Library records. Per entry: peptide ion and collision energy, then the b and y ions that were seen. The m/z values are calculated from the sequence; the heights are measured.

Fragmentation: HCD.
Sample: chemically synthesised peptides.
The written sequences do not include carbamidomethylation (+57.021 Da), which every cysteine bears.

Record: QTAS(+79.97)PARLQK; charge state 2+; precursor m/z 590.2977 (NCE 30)
147.113	38	y1
230.114	15	b2
275.171	11	y2
356.727	18	y6^2
388.255	27	y3
517.245	14	b9^2
544.357	19	y4
712.446	100	y6
950.482	15	y8

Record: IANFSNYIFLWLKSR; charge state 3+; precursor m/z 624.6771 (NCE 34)
175.119	14	y1
185.128	49	b2
262.151	18	y2
299.171	21	b3
345.208	4	y5^2
390.246	22	y3
446.240	5	b4
475.285	9	y7^2
503.330	31	y4
531.827	6	y8^2
613.358	6	y9^2
670.380	13	y10^2
689.409	53	y5
713.896	19	y11^2
787.430	15	y12^2
802.493	44	y6
810.378	4	b7
844.451	12	y13^2
879.970	11	y14^2
949.562	100	y7
1062.646	51	y8
1225.709	21	y9
1339.752	14	y10
1426.784	17	y11

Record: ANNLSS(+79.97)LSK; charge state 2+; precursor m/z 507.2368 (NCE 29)
147.113	41	y1
186.087	100	b2
234.145	34	y2
300.130	60	b3
347.229	14	y3
413.214	9	b4
414.697	7	y7^2
471.718	5	y8^2
514.227	21	y4
601.259	50	y5
714.343	47	y6
828.386	76	y7
942.429	6	y8

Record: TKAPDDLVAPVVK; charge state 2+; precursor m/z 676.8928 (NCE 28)
147.113	6	y1
230.150	49	b2
246.181	6	y2
301.187	45	b3
442.302	25	y4
504.772	2	b10^2
513.267	2	b5
513.340	15	y5
526.803	19	y10^2
562.322	22	y11^2
612.408	8	y6
626.369	8	y12^2
628.294	4	b6
725.492	8	y7
741.378	2	b7
840.519	7	y8
911.483	7	b9
955.546	6	y9
1052.599	100	y10
1107.604	5	b11
1123.636	59	y11
1206.673	4	b12

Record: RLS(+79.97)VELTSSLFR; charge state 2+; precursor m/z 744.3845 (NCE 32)
175.119	92	y1
270.192	60	b2
322.187	21	y2
522.303	13	y4
609.336	26	y5
665.302	18	b5
710.383	37	y6
778.386	17	b6
823.467	61	y7
952.510	56	y8
1051.578	100	y9
1218.577	23	y10

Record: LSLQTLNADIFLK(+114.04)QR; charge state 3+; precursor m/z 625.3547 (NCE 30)
175.119	11	y1
201.123	27	b2
273.161	3	y3^2
303.178	30	y2
329.703	11	y4^2
403.238	21	y5^2
442.266	8	b4
459.780	7	y6^2
543.314	7	b5
545.315	72	y3
552.812	3	y8^2
609.833	9	y9^2
656.398	7	b6
658.399	71	y4
666.375	7	y10^2
716.899	18	y11^2
770.441	4	b7
780.928	10	y12^2
805.468	100	y5
837.470	7	y13^2
841.478	4	b8
880.986	8	y14^2
918.552	22	y6
956.505	27	b9
1033.579	29	y7
1069.589	7	b10
1104.616	15	y8
1218.659	20	y9
1331.743	5	y10
1432.791	4	y11

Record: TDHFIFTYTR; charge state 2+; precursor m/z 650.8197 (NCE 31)
175.119	13	y1
217.082	2	b2
276.167	3	y2
354.141	62	b3
439.230	6	y3
501.209	30	b4
513.240	1	b8^2
540.278	16	y4
542.782	52	y8^2
600.296	9	y9^2
614.293	10	b5
687.346	67	y5
761.362	2	b6
800.430	100	y6
862.409	1	b7
947.499	99	y7
1084.557	7	y8

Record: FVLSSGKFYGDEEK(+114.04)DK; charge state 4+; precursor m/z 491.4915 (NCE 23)
147.113	3	y1
247.144	63	b2
252.642	2	y3^2
262.140	12	y2
317.164	2	y4^2
360.228	6	b3
381.685	3	y5^2
439.199	3	y6^2
447.260	4	b4
467.709	2	y7^2
504.278	31	y3
506.235	3	y12^3
515.274	2	b9^2
535.246	18	y13^3
543.785	2	b10^2
549.241	4	y8^2
567.942	3	b14^3
572.941	100	y14^3
601.298	13	b11^2
605.964	7	y15^3
606.284	7	b15^3
622.775	2	y9^2
633.320	21	y4
665.819	5	b12^2
715.333	8	y11^2
730.341	5	b13^2
758.849	55	y12^2
762.363	6	y5
802.365	82	y13^2
858.907	4	y14^2
866.477	3	b8
877.390	3	y6
934.411	4	y7
1097.475	2	y8
1244.543	2	y9